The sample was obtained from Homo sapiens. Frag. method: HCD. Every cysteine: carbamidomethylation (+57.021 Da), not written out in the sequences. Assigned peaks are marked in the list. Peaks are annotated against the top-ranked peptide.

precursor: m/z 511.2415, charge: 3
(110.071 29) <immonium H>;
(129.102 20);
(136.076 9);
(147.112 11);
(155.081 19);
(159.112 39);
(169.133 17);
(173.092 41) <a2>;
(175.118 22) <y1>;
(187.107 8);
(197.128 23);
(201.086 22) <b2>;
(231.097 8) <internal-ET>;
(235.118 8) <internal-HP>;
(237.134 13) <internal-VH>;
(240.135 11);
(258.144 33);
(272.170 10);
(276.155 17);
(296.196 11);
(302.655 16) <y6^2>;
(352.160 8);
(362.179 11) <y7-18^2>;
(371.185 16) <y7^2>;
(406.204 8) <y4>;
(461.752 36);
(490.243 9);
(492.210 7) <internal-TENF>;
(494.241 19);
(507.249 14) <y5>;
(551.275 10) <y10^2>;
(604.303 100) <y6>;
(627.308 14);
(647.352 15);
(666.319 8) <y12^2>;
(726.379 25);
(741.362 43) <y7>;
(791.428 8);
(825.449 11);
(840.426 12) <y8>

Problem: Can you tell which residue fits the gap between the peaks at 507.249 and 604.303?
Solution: Here the gap is 97.054, a match for proline (P) with its residue mass of 97.053.

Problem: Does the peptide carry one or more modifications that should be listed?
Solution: No, none to report.

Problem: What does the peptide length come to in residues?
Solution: Number of residues: 14.

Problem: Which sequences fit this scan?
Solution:
1) AETENFVHPTGSSR | very strong

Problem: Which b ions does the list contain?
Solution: b2.